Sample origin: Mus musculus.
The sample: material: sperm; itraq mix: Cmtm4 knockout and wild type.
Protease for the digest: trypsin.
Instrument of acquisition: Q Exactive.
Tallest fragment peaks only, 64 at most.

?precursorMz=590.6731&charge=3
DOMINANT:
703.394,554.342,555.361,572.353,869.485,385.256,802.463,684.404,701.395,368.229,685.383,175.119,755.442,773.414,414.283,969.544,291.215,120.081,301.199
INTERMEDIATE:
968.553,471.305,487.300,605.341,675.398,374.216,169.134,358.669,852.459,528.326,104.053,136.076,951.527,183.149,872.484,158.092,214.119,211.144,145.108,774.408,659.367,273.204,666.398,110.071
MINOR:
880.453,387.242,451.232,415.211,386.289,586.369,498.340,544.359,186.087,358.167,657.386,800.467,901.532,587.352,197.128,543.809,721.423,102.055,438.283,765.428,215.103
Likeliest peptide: (itraq4)-GVIGTMVVNAEGIPIR
Conf.: confident, 99%
Also possible: nothing close
Modifications: an iTRAQ 4-plex tag on the N-terminus
Mass error: -0.9 ppm
Bonds covered: 13 of 15
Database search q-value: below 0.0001
Protein match: Dynein light chain roadblock-type 2 (Dynlrb2, Q9DAJ5)
Taxon: Mus musculus
Residues the ladder does not order: G1-V2, P14-I15
Assignments:
  175.119 y1
  385.256 y3
  498.340 y4
  555.361 y5
  684.404 y6
  755.442 y7
  869.485 y8
  968.553 y9
  301.199 b2
  414.283 b3
  471.305 b4
  572.353 b5
  703.394 b6
  802.463 b7
  901.532 b8
  158.092 y1-NH3
  368.229 y3-NH3
  666.398 y6-H2O
  852.459 y8-NH3
  951.527 y9-NH3
  554.342 b5-H2O
  685.383 b6-H2O
  273.204 a2
  386.289 a3
  544.359 a5
  675.398 a6
  183.149 int(IP-CO)
  186.087 int(NA)
  211.144 int(IP)
  214.119 int(VN)
  102.055 imm(E)
  104.053 imm(M)
  145.108 cleaved tag